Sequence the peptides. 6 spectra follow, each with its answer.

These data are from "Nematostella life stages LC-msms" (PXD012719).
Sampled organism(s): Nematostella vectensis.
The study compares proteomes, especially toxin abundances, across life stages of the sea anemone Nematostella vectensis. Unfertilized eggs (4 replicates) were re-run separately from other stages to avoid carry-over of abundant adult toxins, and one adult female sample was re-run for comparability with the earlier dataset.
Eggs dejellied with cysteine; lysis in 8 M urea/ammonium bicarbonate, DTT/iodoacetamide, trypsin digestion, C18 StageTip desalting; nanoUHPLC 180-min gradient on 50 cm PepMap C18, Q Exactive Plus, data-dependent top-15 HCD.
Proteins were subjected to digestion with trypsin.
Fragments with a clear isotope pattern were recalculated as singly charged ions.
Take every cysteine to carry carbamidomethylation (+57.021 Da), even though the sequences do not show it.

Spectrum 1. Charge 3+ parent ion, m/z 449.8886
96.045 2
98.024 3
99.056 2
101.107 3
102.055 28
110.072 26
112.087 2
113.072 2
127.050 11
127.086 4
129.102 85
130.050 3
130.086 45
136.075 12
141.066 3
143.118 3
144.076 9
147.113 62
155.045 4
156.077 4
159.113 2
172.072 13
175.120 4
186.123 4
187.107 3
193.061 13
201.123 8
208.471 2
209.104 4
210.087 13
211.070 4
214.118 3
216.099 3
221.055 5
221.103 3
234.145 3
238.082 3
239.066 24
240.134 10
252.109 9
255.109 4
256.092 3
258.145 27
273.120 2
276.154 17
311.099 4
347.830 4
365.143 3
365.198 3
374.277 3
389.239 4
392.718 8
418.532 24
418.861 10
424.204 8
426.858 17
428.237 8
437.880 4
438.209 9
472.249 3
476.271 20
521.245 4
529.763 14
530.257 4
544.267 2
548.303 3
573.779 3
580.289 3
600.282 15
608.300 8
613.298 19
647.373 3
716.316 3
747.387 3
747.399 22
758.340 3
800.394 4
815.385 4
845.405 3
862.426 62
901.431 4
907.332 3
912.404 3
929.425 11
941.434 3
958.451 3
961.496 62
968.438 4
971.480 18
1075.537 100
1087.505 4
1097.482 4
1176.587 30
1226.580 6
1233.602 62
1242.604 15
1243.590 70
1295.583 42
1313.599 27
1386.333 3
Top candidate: NGTNVDRDSLEK (confidence 0.99)
Assigned peaks: 101.11 immonium K, 102.06 immonium E, 112.09 immonium R-NH3, 129.10 y1-H2O, 130.09 y1-NH3, 144.08 a2, 147.11 y1, 155.05 b2-NH3, 172.07 b2, 186.12 NV-CO internal, 201.12 SL internal, 214.12 NV internal, 216.10 TN internal, 255.11 b3-H2O, 256.09 b3-NH3, 258.15 y2-H2O, 273.12 b3, 276.15 y2, 365.20 y6-H2O^2, 389.24 y3, 472.25 y8-H2O^2, 476.27 y4, 529.76 y9-NH3^2, 580.29 y10-NH3^2, 608.30 y11-H2O^2, 747.40 y6, 845.41 y7-NH3, 862.43 y7, 961.50 y8, 1075.54 y9, 1176.59 y10, 1233.60 y11

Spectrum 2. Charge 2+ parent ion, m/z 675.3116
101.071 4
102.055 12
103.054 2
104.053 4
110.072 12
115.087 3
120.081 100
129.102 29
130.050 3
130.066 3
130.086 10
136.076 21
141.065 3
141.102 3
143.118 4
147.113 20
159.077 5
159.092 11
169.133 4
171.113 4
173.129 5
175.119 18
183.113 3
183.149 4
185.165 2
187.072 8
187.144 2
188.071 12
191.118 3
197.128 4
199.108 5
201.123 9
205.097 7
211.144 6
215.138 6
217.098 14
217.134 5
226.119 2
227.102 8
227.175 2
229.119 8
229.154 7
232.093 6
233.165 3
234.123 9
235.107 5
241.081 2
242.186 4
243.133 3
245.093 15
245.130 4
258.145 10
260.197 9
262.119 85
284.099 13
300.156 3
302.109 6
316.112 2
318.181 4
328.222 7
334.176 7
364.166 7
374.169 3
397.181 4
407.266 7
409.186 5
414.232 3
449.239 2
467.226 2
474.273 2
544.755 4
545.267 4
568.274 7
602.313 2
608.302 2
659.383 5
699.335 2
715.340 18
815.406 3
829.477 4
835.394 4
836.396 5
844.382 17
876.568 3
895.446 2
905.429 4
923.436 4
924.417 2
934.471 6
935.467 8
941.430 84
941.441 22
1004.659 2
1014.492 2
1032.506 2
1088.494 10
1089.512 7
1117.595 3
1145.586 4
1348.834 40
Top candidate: FNFPEFTYER (confidence 0.99)
Assigned peaks: 102.06 immonium E, 120.08 immonium F, 136.08 immonium Y, 175.12 y1, 234.12 a2, 245.09 b2-NH3, 262.12 b2, 374.17 FPE internal, 409.19 b3, 467.23 y3, 544.76 y8^2, 568.27 y4, 715.34 y5, 844.38 y6, 923.44 y7-H2O, 924.42 y7-NH3, 941.44 y7, 1088.49 y8

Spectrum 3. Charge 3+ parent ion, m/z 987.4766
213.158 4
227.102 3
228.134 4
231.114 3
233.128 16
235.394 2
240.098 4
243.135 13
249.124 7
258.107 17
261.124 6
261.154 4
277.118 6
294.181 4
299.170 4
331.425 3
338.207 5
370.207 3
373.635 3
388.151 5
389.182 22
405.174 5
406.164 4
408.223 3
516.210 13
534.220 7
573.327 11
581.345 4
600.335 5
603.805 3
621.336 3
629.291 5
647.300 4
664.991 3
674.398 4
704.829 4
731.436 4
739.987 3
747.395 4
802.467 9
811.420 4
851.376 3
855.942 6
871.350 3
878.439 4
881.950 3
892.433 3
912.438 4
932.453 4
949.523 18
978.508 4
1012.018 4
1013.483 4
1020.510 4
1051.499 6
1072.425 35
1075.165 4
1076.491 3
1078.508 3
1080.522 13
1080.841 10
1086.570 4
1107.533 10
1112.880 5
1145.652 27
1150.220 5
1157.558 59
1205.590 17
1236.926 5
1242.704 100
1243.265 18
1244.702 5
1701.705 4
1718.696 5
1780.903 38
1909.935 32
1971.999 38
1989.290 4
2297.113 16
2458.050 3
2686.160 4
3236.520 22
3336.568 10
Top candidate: EFEQIPGAHGYQCSNPPVFQCLLLR (confidence 0.90)
Assigned peaks: 240.10 EQ-H2O internal, 249.12 a2, 258.11 EQ internal, 277.12 b2, 294.18 PPV internal, 388.15 b3-H2O, 405.17 FEQ internal, 406.16 b3, 408.22 NPPV internal, 516.21 b4-H2O, 534.22 b4, 573.33 y9^2, 629.29 b5-H2O, 647.30 b5, 674.40 y5, 802.47 y6, 949.52 y7, 1080.52 y18^2, 1145.65 y9, 1157.56 y20^2, 1205.59 y21-NH3^2, 1242.70 y10, 1701.71 b15-NH3, 1718.70 b15, 2297.11 y20-NH3

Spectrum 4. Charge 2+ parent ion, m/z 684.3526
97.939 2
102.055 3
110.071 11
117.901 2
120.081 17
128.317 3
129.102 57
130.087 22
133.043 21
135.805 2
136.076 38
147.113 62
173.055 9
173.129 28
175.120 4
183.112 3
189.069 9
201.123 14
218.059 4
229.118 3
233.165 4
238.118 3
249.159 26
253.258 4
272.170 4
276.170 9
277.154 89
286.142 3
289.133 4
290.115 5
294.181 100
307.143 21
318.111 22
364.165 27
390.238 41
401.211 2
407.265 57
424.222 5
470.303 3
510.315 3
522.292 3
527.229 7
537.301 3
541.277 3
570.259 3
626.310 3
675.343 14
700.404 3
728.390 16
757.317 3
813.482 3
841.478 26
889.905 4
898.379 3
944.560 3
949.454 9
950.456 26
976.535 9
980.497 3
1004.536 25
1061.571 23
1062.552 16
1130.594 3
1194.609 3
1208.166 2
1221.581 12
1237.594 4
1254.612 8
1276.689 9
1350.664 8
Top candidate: ISLREELYGCK (confidence 0.99)
Assigned peaks: 102.06 immonium E, 129.10 y1-H2O, 130.09 y1-NH3, 133.04 immonium C(cam), 136.08 immonium Y, 147.11 y1, 173.13 a2, 183.11 b2-H2O, 201.12 b2, 289.13 y2-H2O, 290.12 y2-NH3, 307.14 y2, 364.17 y3, 470.30 b4, 527.23 y4, 675.34 precursor-H2O^2, 728.39 b6, 813.48 a7, 841.48 b7, 1004.54 b8, 1061.57 b9, 1221.58 b10, 1237.59 y10-NH3, 1254.61 y10

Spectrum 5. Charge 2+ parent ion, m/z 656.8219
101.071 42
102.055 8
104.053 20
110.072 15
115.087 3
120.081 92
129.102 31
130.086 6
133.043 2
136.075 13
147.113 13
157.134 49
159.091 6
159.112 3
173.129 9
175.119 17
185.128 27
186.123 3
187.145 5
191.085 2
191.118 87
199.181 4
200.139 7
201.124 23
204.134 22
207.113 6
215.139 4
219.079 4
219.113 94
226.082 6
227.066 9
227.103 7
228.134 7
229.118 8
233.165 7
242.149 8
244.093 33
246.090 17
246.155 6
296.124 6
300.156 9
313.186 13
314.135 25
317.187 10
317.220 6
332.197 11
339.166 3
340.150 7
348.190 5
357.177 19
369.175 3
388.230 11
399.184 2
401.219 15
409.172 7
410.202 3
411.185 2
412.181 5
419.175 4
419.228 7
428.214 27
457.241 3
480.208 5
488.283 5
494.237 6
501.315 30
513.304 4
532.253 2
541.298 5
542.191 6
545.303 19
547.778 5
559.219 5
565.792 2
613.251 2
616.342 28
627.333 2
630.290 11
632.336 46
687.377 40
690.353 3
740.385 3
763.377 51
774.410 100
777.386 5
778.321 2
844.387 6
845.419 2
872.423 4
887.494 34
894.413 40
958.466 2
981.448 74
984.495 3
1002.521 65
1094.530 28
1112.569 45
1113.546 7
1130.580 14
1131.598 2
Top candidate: AFLSMMSGGNIGK (confidence 0.99)
Assigned peaks: 104.05 immonium M, 120.08 immonium F, 129.10 y1-H2O, 130.09 y1-NH3, 147.11 y1, 186.12 y2-H2O, 191.12 a2, 204.13 y2, 219.11 b2, 317.22 y3, 332.20 b3, 348.19 FLS internal, 401.22 b4-H2O, 419.23 b4, 488.28 y5, 532.25 b5-H2O, 545.30 y6, 632.34 y7, 763.38 y8, 894.41 y9, 981.45 y10, 1094.53 y11

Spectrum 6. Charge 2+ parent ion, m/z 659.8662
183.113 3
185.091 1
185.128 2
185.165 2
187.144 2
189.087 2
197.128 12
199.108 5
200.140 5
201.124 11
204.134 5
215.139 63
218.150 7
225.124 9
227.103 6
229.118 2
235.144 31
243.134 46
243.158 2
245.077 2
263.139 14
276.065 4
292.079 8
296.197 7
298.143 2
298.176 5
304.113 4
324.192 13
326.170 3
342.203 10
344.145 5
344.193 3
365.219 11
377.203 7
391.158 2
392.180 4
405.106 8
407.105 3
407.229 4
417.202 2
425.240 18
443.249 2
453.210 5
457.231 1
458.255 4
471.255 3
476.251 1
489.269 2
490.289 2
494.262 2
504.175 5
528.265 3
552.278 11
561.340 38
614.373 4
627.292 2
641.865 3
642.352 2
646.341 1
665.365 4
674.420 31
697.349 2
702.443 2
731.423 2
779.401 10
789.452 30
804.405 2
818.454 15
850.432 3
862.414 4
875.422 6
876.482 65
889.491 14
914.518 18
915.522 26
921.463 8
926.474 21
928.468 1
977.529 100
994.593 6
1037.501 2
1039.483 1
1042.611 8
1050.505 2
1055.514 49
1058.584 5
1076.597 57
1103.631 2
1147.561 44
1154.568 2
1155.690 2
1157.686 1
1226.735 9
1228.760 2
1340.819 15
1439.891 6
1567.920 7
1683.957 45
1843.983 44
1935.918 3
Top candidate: EIVTSDLPVFAK (confidence 0.99)
Assigned peaks: 189.09 TS internal, 197.13 PV internal, 200.14 y2-H2O, 201.12 y2-NH3, 215.14 a2, 218.15 y2, 225.12 b2-H2O, 229.12 DL internal, 243.13 b2, 304.11 TSD internal, 324.19 b3-H2O, 326.17 DLP internal, 342.20 b3, 365.22 y3, 425.24 b4-H2O, 443.25 b4, 489.27 y9^2, 561.34 y5, 627.29 b6-H2O, 674.42 y6, 789.45 y7, 876.48 y8, 977.53 y9, 1058.58 y10-H2O, 1076.60 y10